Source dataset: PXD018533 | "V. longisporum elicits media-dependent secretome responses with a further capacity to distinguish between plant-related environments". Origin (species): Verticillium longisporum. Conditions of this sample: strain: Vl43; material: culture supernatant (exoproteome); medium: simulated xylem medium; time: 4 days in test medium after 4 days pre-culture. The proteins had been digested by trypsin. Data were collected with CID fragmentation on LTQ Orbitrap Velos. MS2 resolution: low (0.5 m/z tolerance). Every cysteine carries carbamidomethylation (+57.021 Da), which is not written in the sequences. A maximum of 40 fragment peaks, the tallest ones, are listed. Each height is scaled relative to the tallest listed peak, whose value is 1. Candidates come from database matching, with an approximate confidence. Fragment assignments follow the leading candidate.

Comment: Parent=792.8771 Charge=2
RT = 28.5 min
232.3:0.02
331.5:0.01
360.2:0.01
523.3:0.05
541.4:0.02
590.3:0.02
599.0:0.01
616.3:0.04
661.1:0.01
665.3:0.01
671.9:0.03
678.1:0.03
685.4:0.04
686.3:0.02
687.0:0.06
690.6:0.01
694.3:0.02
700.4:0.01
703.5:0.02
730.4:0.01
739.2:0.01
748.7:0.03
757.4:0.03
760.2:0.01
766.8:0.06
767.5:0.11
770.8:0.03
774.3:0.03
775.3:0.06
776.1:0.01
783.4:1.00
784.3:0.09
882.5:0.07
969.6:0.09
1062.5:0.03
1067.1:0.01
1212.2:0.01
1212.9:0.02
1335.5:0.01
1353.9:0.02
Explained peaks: 360.2 = y3+; 523.3 = y4+; 783.4 = y6+; 969.6 = y8+; 687.0 = y11++; 616.3 = b5+; 703.5 = b6+; 1062.5 = b9+; 678.1 = y11-H2O++; 685.4 = b6-H2O+; 774.3 = a7+
Peptide call: IVCNESVPYYQGR
ID confidence: 99%
PTMs: only the fixed ones
Formula: C69H105N19O22S
Monoisotopic mass: 1583.7402 Da
Bonds covered: 6 of 12
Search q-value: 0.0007
Measured neutral mass: 1583.740 Da
Stretches of unproven order: I1-V2, C3-E5, P8-Y9, Q11-R13